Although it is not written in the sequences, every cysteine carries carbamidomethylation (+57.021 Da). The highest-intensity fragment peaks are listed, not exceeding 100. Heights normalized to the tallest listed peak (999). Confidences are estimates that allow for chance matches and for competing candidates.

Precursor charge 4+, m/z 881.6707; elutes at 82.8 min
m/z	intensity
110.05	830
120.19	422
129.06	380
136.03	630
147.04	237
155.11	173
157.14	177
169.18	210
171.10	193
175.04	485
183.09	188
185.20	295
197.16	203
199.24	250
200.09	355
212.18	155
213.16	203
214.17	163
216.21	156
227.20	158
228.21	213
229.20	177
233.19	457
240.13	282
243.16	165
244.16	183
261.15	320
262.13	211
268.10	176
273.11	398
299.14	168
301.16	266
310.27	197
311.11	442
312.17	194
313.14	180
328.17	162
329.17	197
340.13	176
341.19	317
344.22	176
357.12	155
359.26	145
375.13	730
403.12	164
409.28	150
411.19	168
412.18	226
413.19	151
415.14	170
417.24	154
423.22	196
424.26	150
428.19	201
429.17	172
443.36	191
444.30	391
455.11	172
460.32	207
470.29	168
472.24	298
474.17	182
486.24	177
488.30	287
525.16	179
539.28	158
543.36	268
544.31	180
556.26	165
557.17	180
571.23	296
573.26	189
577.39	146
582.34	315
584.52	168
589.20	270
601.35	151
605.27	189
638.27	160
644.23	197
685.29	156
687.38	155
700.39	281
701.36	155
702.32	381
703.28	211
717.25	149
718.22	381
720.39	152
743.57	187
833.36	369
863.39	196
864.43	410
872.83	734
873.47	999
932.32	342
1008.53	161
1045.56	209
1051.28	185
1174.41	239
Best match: LFNLLENNQSQSNGGYPPYNVELVDENHYR (fairly high, 90%)
Monoisotopic mass: 3522.6440 Da; Precursor error: +2.7 ppm; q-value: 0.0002; Measured neutral mass: 3522.654 Da
Peak identities: [(175.04, "y1"), (589.20, "y4"), (718.22, "y5"), (833.36, "y6"), (417.24, "y6++"), (932.32, "y7"), (1045.56, "y8"), (1174.41, "y9"), (872.83, "y14++"), (261.15, "b2"), (375.13, "b3"), (488.30, "b4"), (601.35, "b5"), (571.23, "y4-H2O"), (357.12, "b3-H2O"), (233.19, "a2"), (110.05, "imm(H)"), (120.19, "imm(F)"), (136.03, "imm(Y)")]

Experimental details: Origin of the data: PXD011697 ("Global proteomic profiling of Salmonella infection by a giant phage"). Biological source: Salmonella phage SPN3US. Proteolytic enzyme: trypsin. These spectra were measured on Orbitrap Fusion Lumos. MS2 resolution: low (0.5 m/z tolerance).